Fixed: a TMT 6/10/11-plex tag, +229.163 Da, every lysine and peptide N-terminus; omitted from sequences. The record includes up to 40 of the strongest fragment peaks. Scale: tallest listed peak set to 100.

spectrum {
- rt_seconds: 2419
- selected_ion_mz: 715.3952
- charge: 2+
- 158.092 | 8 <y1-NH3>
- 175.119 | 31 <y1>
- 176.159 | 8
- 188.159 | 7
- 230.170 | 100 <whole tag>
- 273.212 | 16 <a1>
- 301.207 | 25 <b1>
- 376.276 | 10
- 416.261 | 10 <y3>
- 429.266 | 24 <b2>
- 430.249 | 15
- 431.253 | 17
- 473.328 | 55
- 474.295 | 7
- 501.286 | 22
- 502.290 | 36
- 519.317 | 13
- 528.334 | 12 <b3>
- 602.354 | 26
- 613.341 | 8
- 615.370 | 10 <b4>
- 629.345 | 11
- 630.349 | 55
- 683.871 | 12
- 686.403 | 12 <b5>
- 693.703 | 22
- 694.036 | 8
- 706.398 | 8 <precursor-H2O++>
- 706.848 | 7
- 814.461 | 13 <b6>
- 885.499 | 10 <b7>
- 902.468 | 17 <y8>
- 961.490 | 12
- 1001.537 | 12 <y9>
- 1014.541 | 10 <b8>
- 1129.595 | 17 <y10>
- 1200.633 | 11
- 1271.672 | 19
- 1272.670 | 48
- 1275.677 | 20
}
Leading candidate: AQVSAQAEQLR
Assignment confidence: high
Alternative assignments: n/a
PTMs: only the fixed ones
Elemental formula: C57[13C]4H105N18[15N]O20
Theoretical neutral mass: 1428.7888 Da
Error: -9.0 ppm
Explained intensity: 43%
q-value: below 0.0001
Measured neutral mass: 1428.776 Da
Stretches of unproven order: Q9-L10

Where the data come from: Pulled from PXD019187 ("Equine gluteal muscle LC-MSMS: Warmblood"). In terms of species, the sample is from Equus caballus. Digestion protease: trypsin. For these measurements the instrument was Q Exactive HF.